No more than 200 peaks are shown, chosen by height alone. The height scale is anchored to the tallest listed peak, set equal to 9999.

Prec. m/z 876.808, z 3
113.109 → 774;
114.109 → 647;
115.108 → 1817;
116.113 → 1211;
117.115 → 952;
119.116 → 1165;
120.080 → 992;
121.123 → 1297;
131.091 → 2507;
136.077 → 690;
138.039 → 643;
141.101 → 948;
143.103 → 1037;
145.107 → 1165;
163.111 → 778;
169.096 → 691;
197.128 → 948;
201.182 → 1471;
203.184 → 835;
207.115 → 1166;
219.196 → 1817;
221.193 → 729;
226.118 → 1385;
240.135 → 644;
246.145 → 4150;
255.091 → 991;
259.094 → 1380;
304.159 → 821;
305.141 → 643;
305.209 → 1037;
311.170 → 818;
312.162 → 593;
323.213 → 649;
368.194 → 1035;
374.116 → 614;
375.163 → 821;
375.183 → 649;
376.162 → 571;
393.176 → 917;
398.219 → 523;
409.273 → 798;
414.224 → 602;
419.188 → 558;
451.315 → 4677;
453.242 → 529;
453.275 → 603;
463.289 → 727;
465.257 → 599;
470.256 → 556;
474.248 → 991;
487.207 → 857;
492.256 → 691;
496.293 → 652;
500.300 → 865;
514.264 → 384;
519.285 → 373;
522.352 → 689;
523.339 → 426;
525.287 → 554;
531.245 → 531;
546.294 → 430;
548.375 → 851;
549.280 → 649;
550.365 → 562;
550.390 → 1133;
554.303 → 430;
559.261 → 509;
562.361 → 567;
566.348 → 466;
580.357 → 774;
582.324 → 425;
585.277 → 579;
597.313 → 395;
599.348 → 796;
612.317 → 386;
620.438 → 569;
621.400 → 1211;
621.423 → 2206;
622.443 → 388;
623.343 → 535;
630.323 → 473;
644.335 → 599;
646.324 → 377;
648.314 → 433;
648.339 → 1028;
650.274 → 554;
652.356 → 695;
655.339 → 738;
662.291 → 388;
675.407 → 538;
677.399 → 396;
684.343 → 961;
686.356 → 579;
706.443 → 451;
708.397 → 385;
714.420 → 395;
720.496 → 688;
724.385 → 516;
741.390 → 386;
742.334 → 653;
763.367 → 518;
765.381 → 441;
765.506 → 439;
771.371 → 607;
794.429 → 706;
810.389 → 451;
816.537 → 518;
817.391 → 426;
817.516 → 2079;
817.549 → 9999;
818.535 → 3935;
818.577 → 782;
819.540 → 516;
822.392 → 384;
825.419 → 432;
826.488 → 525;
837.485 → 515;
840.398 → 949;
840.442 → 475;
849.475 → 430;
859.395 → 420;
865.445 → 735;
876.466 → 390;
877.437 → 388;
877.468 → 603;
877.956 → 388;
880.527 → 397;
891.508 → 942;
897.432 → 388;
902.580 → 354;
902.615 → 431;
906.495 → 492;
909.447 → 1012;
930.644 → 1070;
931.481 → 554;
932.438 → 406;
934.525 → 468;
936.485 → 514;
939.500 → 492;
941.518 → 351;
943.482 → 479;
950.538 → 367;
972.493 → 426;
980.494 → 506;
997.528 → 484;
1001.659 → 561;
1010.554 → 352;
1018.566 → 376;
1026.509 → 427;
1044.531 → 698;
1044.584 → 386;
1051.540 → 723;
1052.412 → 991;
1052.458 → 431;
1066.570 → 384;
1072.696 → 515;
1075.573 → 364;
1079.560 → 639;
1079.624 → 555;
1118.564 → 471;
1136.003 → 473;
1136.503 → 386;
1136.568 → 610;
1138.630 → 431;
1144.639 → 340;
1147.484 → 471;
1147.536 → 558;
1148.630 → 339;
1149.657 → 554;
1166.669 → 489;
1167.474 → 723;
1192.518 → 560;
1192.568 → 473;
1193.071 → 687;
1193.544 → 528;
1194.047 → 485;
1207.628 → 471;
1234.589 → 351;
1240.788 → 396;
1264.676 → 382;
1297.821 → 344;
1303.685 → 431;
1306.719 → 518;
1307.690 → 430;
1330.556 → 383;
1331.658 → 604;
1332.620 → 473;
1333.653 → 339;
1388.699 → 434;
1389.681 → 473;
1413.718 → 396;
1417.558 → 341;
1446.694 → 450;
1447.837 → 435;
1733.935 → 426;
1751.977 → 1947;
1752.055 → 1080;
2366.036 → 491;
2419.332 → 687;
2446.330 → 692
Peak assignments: 451.315 -> y1 +K[iTRAQ8plex], 550.390 -> y2 +V, 621.423 -> y3 +A, 720.496 -> y4 +V, 817.549 -> y5 +P, 409.273 -> y5^2, 930.644 -> y6 +I, 1001.659 -> y7 +A, 1072.696 -> y8 +A, 1240.788 -> y10 +PA, 1297.821 -> y11 +G, 393.176 -> b4, 492.256 -> b5 +V, 549.280 -> b6 +G, 648.339 -> b7 +V, 763.367 -> b8 +D, 931.481 -> b10 +PA, 1044.531 -> b11 +I, 1331.658 -> b14 +MGV, 1388.699 -> b15 +G, 1752.055 -> y16-17, 375.163 -> b4-18, 474.248 -> b5-18, 531.245 -> b6-18, 630.323 -> b7-18, 1026.509 -> b11-18, 207.115 -> a2, 1303.685 -> a14, 226.118 -> internal-GPA, 240.135 -> internal-PAA, 311.170 -> internal-GVGP, 312.162 -> internal-VDP, 305.209 -> whole tag, 113.109 -> reporter, 114.109 -> reporter, 115.108 -> reporter, 116.113 -> reporter, 117.115 -> reporter, 119.116 -> reporter, 121.123 -> reporter, 1389.681 -> b15 iso1
Plausible peptides: {"SFSAVGVDPAIMGVGPAAAIPVAVK[iTRAQ8plex]": "confident"}
Elemental formula: C113[13C]7H198N29[15N]O33S
Calculated mass: 2627.4663 Da
Intensity explained: 31%
Precursor neutral mass: 2627.402 Da
Residues whose order the peaks leave open: S1-A4, P9-A10, M12-V14, P16-A17

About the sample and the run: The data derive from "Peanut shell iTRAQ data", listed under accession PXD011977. Organism(s): Arachis hypogaea. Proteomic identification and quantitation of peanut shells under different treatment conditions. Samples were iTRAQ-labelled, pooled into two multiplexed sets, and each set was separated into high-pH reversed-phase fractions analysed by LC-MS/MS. Conditions of this sample: run type: fraction series; material: shell; extract: high-pH reversed-phase peptide fraction; itraq channels: mixed treatment conditions. Digestion of the proteins employed trypsin. The experiment used TripleTOF 5600 as its mass spectrometer.